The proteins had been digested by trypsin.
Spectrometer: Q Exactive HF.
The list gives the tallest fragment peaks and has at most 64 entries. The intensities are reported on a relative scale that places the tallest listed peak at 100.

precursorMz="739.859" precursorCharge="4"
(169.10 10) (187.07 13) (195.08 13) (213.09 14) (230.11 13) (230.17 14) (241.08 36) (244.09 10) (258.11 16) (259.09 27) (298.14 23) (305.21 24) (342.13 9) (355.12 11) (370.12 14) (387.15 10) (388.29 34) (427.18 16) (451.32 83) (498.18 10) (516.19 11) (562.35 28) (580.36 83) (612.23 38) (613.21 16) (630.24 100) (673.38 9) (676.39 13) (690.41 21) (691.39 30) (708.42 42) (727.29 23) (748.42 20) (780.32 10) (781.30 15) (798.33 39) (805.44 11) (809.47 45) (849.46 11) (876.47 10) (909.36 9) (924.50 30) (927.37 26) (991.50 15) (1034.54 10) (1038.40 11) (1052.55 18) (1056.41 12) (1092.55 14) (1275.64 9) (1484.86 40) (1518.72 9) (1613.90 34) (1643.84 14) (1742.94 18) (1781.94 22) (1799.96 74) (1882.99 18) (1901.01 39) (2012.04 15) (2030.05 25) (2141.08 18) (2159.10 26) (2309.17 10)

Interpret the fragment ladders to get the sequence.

Neutral precursor mass: 2955.407 Da, from m/z 739.859 at charge 4+.

y ions read from the C-terminal end; the starting point is water plus a proton (19.018):
y1 451.32: +432.30 = K(+304.21)
y2 580.36: +129.04 = E
y3 708.42: +128.06 = Q
y4 809.47: +101.05 = T
y5 924.50: +115.03 = D
y6 1052.55: +128.05 = Q
y7 1484.86: +432.31 = K(+304.21)
y8 1613.90: +129.04 = E
y9 1742.94: +129.04 = E
y10 1799.96: +57.02 = G
y11 1901.01: +101.05 = T
y12 2030.05: +129.04 = E
y13 2159.10: +129.05 = E
From the last y ion to the whole peptide (MH+): 797.31 = unidentified residues

The b series goes from the N-terminus, and its starting value is a proton (1.007):
b2 258.11: +257.10 = possibly A + W, or C(+57.02) + P, or E + Q
b3 387.15: +129.04 = E
b4 516.19: +129.04 = E
b5 630.24: +114.05 = N
b6 727.29: +97.05 = P
b7 798.33: +71.04 = A
b8 927.37: +129.04 = E
b9 1056.41: +129.04 = E

Putting the steps together: <gap 257.10>EENPAEETGEEK[TMTpro]QDTQEK[TMTpro]. This is not a full sequence.

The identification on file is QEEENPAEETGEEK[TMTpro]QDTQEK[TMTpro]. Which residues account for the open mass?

- QE: calculated 257.101, observed 257.10
Calculated mass 2955.408 Da; observed 2955.407 Da.

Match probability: 99%
What each peak is: 451.32 y_1 | 580.36 y_2 | 708.42 y_3 | 809.47 y_4 | 924.50 y_5 | 1052.55 y_6 | 1484.86 y_7 | 1613.90 y_8 | 1742.94 y_9 | 1799.96 y_10 | 1901.01 y_11 | 2030.05 y_12 | 2159.10 y_13 | 258.11 b_2 | 387.15 b_3 | 516.19 b_4 | 630.24 b_5 | 727.29 b_6 | 798.33 b_7 | 927.37 b_8 | 1056.41 b_9 | 562.35 y_2-H2O | 690.41 y_3-H2O | 691.39 y_3-NH3 | 1034.54 y_6-H2O | 1781.94 y_10-H2O | 1882.99 y_11-H2O | 2012.04 y_12-H2O | 2141.08 y_13-H2O | 2309.17 y_15-H2O | 241.08 b_2-NH3 | 370.12 b_3-NH3 | 498.18 b_4-H2O | 612.23 b_5-H2O | 613.21 b_5-NH3 | 780.32 b_7-H2O | 781.30 b_7-NH3 | 909.36 b_8-H2O | 1038.40 b_9-H2O | 230.11 a_2 | 169.10 internal PA | 187.07 internal GE | 244.09 internal EN | 259.09 internal EE | 298.14 internal PAE | 427.18 internal PAEE | 676.39 internal K[TMTpro]QD | 748.42 internal GEEK[TMTpro] | 805.44 internal EK[TMTpro]QD | 305.21 cleaved tag